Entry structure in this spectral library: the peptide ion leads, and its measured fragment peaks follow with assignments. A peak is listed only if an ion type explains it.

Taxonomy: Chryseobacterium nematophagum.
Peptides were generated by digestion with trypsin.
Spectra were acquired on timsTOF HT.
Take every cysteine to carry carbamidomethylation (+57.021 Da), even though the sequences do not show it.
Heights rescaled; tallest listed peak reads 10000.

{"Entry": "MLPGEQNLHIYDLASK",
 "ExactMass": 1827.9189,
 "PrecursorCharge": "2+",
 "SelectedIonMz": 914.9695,
 "mzs": [412.182,418.267,533.288,639.313,656.304,696.354,744.387,783.906,784.400,809.441,883.440,946.504,1020.497,1059.568,1133.579,1173.616,1301.683,1430.730,1567.771,1584.805,1828.931],
 "intensities": [117,363,125,157,101,405,125,195,357,230,119,441,167,121,100,113,193,135,237,10000,5507],
 "assignment": ["int PGEQ","y4","y5","int PGEQNL","b6","y6","y13++","y14-H2O++","y14-NH3++","y7","b8","y8","b9","y9","b10","y10","y11","y12","y14-NH3","y14","p"]}
Est. probability: 99%

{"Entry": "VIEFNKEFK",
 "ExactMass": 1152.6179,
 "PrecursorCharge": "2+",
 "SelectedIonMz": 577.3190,
 "mzs": [422.215,462.228,551.326,648.338,665.368,812.430,923.456,941.475,1054.553],
 "intensities": [842,668,705,677,989,3892,3049,10000,6338],
 "assignment": ["b7-NH3++","y7-H2O++","y4","y5-NH3","y5","y6","y7-H2O","y7","y8"]}
Est. probability: 99%